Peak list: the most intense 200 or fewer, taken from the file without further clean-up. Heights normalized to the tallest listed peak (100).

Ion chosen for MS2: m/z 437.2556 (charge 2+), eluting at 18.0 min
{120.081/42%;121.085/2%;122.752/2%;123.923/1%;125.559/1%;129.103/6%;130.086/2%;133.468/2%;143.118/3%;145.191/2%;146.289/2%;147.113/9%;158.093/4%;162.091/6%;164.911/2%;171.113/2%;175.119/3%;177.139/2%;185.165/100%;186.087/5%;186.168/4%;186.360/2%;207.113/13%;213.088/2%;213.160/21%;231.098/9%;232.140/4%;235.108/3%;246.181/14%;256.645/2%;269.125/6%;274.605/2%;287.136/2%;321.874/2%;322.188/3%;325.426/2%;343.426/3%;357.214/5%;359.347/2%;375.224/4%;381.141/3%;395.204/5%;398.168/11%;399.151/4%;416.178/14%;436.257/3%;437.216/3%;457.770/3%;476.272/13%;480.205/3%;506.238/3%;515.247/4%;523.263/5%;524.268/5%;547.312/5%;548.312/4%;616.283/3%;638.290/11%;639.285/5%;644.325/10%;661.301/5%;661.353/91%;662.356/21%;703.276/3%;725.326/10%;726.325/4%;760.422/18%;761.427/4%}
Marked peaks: {"185.17": "a2", "661.35": "y6", "662.36": "y6 13C", "213.16": "b2", "760.42": "y7", "416.18": "NATE internal", "246.18": "y2", "476.27": "y4", "644.33": "y6-17", "147.11": "y1", "231.10": "TE internal", "269.13": "NAT-18 internal", "129.10": "y1-18", "186.09": "NA internal", "357.21": "y3-18", "547.31": "y5", "761.43": "y7 13C", "375.22": "y3", "158.09": "NA-28 internal", "186.17": "a2 13C", "130.09": "y1-17", "213.09": "TE-18 internal", "287.14": "NAT internal"}
Sequence: LVNATEVK
Certainty: 0.99
Modified residues: none
Chemical formula: C38H68N10O13
Theoretical neutral mass: 872.4967 Da
Mass error: -0.1 ppm
Intensity explained: 64%
Bonds covered: 7 of 7
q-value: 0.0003
From protein: Heat-shock protein (THSYN_08605, A0A2K8U606)
Position in protein: 147-154
Species: Candidatus Thiodictyon
Observed mass: 872.497 Da
Residues the ladder does not order: none

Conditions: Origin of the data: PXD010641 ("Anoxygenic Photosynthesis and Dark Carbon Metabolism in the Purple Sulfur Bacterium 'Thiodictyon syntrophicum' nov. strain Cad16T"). Species: Candidatus Thiodictyon syntrophicum str. Cad16. Sample conditions: strain: Cad16T; genome: GCA_002813775.1; material: cells from in situ dialysis bag culture; medium: autotrophic Pfennig's medium II; setting: Lake Cadagno chemocline, in situ. The proteins underwent trypsin digestion. Spectra from Q Exactive, fragmentation method HCD.